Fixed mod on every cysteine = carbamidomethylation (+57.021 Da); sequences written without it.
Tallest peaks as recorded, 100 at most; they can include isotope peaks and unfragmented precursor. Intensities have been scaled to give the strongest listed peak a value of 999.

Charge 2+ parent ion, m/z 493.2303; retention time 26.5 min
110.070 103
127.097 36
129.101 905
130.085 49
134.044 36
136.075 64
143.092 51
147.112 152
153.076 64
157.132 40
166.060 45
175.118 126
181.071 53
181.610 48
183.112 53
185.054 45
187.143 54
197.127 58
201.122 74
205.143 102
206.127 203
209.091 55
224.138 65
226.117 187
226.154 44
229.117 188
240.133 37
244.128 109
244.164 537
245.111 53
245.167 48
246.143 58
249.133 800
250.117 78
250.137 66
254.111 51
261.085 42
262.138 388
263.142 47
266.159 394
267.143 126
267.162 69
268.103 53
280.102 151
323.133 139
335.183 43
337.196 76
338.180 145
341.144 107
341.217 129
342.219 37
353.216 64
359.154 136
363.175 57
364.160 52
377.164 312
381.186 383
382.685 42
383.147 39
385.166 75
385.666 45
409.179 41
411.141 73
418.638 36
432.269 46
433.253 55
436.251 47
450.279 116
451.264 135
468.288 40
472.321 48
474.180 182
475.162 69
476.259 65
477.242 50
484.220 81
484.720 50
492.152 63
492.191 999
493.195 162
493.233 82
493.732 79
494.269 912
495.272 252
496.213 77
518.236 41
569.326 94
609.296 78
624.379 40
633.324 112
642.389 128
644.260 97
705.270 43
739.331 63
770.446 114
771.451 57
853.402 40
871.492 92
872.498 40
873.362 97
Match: KDHDIDDK (98%)
Modified residues: none
Molecular formula: C40H64N12O17
Precursor error: -5.3 ppm
Intensity explained: 26%
Cleavages seen: 6 of 7
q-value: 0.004
Measured neutral mass: 984.446 Da
Cleavage: one end was not made by the enzyme
Labelled peaks:
147.112	y1
262.138	y2
377.164	y3
244.128	b2
381.186	b3
496.213	b4
609.296	b5
129.101	y1-H2O
130.085	y1-NH3
245.111	y2-NH3
359.154	y3-H2O
226.117	b2-H2O
363.175	b3-H2O
364.160	b3-NH3
484.220	precursor-H2O 2+
493.233	precursor 2+
110.070	imm. H
263.142	y2 isotope
484.720	precursor-H2O 2+ isotope
493.732	precursor 2+ isotope

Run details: The sample derives from Mus musculus. Conditions of this sample: material: neutrophils; treatment: fMLP; bait GST-Rac1-G15A; extract: GST-Rac1-G15A pull-down, high-pH reversed-phase fractions. Protease: trypsin. Setup: Orbitrap Fusion Lumos, HCD.